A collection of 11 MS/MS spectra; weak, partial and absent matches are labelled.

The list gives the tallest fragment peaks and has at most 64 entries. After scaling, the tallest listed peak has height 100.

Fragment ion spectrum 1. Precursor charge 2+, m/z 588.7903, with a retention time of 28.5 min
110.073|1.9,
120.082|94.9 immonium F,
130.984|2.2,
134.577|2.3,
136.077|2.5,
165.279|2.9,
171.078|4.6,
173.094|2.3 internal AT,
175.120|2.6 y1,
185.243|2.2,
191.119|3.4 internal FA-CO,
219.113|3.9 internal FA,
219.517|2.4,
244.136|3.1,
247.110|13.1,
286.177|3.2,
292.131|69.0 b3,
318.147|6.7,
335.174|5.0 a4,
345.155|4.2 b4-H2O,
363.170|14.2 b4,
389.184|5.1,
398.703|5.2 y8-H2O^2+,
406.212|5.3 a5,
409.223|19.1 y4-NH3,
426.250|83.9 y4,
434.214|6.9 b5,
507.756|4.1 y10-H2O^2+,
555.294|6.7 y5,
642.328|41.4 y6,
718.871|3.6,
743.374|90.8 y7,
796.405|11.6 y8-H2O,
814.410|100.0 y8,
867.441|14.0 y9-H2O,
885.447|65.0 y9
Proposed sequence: SGFAATSQ[+0.9840]PGPR
Reliability: secure, 99%
Modified residues: deamidation on Q8; Monoisotopic mass: 1175.5571 Da; Precursor mass error: +7.6 ppm; Measured neutral mass: 1175.566 Da

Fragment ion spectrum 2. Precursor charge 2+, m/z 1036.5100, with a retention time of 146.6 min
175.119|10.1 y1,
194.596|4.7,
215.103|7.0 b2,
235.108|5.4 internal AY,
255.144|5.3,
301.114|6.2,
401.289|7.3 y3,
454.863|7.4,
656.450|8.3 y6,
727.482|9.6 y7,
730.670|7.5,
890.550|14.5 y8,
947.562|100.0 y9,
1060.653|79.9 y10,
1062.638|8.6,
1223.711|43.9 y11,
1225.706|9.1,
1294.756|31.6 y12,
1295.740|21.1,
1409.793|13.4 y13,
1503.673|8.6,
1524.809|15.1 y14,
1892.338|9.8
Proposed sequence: VDSDMN[+0.9840]DAYLGYAAAIILR
Reliability: favoured, 75%
Could also be: VDSDMNDAYLGYAAAIILR at M+1, outside chance, 15%
Either deamidation, or the instrument picked a heavier isotope.
Measured neutral mass: 2071.005 Da

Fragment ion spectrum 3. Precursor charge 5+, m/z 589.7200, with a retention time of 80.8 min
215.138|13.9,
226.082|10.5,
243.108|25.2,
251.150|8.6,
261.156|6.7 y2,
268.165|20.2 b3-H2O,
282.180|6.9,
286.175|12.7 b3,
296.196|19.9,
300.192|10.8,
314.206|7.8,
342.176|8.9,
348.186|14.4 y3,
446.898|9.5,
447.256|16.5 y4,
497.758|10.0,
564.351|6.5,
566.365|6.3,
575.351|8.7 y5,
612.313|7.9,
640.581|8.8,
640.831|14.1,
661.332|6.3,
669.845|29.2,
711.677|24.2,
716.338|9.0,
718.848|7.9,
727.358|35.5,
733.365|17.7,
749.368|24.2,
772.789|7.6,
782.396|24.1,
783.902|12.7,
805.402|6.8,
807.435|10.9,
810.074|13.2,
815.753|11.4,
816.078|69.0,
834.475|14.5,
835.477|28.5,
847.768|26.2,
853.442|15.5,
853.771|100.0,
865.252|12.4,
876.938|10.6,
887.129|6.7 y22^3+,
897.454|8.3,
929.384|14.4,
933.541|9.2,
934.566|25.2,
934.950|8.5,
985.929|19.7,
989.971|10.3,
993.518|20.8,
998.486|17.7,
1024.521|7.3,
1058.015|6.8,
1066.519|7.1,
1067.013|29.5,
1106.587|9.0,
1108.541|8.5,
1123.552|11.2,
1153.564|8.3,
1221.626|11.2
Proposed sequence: VVSVLTVLHQDWLNGKEYKC[+57.0215]KVSNK
Reliability: uncertain, 60%
Could also be: another sequence or form, uncertain, 40%
Measured neutral mass: 2943.564 Da

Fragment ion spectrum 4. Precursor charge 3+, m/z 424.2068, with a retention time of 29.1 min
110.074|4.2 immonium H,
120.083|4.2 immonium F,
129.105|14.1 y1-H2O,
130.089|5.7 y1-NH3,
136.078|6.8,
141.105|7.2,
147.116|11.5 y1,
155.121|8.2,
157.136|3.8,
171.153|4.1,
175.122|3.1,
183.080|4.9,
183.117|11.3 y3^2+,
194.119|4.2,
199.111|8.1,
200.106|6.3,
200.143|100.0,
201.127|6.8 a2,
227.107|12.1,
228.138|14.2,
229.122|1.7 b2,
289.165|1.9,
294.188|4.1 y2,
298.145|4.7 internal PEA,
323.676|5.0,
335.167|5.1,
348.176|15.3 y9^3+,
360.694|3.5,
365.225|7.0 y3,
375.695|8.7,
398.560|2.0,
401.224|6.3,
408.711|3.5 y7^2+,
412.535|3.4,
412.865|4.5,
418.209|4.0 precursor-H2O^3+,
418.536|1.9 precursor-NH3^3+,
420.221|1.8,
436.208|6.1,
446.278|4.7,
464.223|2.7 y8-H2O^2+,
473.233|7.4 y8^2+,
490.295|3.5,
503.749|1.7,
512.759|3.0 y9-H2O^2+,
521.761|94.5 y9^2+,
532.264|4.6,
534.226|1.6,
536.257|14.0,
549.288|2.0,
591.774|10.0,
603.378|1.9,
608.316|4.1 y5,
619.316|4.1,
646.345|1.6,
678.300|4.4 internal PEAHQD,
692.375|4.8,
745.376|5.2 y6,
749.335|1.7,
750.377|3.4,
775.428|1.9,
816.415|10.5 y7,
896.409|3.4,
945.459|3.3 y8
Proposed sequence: N[+0.9840]IPEAHQDAFK
Reliability: favoured, 65%
Could also be: NIPEAHQDAFK at M+1, outside chance, 35%
Either deamidation, or the instrument picked a heavier isotope.
Measured neutral mass: 1269.599 Da

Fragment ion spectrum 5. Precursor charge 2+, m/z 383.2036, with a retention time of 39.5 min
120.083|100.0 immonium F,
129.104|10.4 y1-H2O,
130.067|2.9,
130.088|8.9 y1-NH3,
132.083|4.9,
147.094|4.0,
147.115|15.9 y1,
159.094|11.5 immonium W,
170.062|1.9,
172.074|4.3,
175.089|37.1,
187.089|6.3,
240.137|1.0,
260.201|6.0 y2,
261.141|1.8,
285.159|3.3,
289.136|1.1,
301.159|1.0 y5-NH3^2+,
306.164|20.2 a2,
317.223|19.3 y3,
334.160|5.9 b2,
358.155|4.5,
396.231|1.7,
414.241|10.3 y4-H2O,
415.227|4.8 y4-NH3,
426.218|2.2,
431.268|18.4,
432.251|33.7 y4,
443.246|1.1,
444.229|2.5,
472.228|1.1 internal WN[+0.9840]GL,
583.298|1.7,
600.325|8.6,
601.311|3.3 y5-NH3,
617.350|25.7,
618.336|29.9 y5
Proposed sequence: FWN[+0.9840]GLK
Reliability: secure, 99%
Modified residues: deamidation on N3; Monoisotopic mass: 764.3857 Da; Precursor mass error: +9.0 ppm; Measured neutral mass: 764.393 Da

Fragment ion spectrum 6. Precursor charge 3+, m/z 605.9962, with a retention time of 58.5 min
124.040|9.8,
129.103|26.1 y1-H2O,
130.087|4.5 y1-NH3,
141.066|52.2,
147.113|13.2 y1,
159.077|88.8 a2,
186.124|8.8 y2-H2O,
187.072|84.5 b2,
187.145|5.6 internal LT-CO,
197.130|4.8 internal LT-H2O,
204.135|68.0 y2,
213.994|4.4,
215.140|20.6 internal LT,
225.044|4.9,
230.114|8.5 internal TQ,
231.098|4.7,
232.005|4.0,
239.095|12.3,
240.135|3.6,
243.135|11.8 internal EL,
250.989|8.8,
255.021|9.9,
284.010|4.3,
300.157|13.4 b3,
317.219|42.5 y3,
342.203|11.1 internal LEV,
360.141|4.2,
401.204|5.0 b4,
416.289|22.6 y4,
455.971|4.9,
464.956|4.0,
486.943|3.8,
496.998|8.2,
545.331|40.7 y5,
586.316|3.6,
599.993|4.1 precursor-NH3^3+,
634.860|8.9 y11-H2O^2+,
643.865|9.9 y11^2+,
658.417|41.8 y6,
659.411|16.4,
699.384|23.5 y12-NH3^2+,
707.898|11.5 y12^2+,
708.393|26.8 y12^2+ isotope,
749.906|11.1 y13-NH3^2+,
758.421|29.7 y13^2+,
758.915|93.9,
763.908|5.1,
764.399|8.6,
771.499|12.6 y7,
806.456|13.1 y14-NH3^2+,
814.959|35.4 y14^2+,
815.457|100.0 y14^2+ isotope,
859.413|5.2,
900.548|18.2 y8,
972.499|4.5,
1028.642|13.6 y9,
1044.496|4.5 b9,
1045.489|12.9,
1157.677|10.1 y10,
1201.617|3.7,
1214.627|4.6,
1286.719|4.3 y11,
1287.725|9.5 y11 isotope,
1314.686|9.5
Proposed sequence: GELTQEEKELLEVIGK at M+1
Reliability: favoured, 80%
Could also be: GELTQ[+0.9840]EEKELLEVIGK, outside chance, 10%
Either deamidation, or the instrument picked a heavier isotope.
Measured neutral mass: 1814.967 Da (M+1 peak)

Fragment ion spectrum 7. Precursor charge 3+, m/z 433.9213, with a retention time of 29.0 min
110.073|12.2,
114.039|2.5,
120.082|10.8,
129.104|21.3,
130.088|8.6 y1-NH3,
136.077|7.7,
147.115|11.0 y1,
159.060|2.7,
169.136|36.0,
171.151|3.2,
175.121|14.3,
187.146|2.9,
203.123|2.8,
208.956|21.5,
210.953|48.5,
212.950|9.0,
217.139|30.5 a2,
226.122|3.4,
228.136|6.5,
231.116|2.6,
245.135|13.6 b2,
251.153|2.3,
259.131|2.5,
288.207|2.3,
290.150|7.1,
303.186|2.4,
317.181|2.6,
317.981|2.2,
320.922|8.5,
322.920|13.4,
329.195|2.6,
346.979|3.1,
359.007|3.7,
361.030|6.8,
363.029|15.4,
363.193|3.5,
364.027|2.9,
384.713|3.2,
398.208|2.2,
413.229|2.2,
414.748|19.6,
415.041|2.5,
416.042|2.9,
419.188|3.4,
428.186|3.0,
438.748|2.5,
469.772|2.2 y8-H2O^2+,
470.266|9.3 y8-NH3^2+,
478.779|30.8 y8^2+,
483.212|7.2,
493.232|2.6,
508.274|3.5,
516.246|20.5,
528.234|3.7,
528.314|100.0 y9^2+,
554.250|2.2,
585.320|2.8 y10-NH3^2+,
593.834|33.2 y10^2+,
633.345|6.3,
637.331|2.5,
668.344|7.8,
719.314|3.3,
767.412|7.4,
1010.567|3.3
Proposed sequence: LMVTRREPAVK
Reliability: probable, 90%
Modified residues: none; Monoisotopic mass: 1298.7493 Da; Precursor mass error: -5.5 ppm; Measured neutral mass: 1298.742 Da

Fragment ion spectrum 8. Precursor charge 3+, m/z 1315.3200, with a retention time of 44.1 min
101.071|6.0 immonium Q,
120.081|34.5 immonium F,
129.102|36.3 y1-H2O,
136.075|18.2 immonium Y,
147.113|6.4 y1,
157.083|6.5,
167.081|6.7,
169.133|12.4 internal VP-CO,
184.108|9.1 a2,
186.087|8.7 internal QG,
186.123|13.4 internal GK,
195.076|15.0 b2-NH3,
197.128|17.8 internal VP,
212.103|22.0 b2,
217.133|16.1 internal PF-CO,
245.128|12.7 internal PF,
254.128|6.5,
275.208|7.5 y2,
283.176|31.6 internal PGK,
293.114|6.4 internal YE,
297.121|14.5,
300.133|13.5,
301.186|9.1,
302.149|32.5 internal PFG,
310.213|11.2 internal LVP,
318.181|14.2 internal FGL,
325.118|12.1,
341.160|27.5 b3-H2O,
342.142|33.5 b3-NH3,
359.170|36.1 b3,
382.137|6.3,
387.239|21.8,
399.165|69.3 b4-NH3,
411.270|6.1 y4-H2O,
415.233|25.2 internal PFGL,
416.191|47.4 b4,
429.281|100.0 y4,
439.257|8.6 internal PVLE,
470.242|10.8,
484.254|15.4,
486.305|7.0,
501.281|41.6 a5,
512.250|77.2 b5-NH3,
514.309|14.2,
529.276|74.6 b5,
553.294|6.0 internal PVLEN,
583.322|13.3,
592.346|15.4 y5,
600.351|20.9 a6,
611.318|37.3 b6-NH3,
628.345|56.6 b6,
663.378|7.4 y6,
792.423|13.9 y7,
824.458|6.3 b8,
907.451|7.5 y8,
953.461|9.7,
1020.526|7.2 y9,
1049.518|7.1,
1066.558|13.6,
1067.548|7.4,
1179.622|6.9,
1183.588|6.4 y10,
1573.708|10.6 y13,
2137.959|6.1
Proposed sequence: NPFGLVPVLENSQGQLIYESAITC[+57.0215]EYLDEAYPGKK at M+1
Reliability: favoured, 80%
Could also be: another sequence or form, outside chance, 20%
Measured neutral mass: 3942.938 Da (M+1 peak)

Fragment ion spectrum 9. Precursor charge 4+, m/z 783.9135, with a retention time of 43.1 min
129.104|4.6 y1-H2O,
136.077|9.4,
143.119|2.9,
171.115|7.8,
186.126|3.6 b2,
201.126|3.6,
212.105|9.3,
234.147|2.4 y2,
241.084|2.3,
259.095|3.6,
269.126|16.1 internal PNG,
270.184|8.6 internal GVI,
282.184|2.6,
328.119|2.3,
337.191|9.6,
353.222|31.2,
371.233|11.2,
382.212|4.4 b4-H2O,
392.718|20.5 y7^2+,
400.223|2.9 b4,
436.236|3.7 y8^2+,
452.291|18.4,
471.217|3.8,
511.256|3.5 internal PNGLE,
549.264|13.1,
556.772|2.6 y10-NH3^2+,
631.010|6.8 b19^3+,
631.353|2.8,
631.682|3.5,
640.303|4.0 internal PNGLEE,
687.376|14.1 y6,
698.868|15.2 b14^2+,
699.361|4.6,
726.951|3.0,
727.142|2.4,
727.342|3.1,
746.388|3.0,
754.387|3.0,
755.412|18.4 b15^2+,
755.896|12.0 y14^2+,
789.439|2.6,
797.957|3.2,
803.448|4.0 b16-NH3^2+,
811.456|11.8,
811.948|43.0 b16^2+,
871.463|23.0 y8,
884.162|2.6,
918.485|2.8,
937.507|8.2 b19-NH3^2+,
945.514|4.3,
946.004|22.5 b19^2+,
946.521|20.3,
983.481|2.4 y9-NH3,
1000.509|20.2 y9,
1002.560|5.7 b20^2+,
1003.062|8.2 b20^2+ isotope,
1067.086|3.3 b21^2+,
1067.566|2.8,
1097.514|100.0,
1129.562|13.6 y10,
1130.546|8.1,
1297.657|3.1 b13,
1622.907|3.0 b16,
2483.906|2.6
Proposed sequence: GKVDGKQEPVSN[+0.9840]GVILPNGLEESPPNELSK
Reliability: favoured, 80%
Could also be: GKVDGKQ[+0.9840]EPVSNGVILPNGLEESPPNELSK, outside chance, 10%
Too few site-determining ions to place the modification firmly.
Measured neutral mass: 3131.625 Da

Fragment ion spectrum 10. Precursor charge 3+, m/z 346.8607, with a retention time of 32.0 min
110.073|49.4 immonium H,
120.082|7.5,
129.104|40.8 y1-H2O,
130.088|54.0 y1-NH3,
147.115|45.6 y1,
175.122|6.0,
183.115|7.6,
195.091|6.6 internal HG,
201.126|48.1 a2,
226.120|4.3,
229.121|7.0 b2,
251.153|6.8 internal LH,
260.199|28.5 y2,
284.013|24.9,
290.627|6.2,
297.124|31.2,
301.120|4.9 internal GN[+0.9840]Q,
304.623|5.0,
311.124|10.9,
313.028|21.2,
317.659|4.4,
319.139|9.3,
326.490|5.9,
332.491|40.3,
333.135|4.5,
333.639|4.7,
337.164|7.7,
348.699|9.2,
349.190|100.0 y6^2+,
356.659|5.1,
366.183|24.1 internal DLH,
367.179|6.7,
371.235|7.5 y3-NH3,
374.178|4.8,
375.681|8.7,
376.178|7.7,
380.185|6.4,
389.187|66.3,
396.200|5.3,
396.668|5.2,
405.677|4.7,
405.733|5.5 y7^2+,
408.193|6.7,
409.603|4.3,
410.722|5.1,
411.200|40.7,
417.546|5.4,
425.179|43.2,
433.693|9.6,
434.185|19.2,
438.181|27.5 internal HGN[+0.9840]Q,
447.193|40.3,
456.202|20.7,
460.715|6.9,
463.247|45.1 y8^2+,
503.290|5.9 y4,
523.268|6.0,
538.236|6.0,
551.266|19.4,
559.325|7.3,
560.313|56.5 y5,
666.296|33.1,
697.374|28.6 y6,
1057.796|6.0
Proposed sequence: LDLHGN[+0.9840]QIK
Reliability: uncertain, 50%
Could also be: LDLHGNQ[+0.9840]IK, uncertain, 45%
Too few site-determining ions to place the modification firmly.
Measured neutral mass: 1037.560 Da

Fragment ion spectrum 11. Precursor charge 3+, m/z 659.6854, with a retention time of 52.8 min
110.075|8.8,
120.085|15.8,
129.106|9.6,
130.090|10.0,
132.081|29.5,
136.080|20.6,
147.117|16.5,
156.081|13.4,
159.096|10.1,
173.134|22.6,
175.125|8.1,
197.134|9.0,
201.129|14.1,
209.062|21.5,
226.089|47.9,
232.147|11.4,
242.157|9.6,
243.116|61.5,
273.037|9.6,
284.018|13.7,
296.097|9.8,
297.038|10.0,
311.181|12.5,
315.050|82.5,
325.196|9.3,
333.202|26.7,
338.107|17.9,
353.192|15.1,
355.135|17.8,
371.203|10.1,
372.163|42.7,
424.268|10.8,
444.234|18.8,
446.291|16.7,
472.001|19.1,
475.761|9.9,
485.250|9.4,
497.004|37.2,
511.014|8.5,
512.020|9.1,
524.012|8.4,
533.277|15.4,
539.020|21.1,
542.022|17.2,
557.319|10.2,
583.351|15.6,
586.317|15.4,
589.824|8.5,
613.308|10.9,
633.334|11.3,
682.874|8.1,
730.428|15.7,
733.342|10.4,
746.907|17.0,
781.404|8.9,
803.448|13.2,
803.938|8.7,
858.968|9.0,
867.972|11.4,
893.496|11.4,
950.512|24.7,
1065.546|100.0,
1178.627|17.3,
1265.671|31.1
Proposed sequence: NKELGAVSLDGYFHLWK
Reliability: uncertain, 60%
Could also be: another sequence or form, uncertain, 40%
Measured neutral mass: 1976.034 Da

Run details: The sample was prepared from Homo sapiens. Protein cleavage by trypsin. Note that fragmentation was by HCD.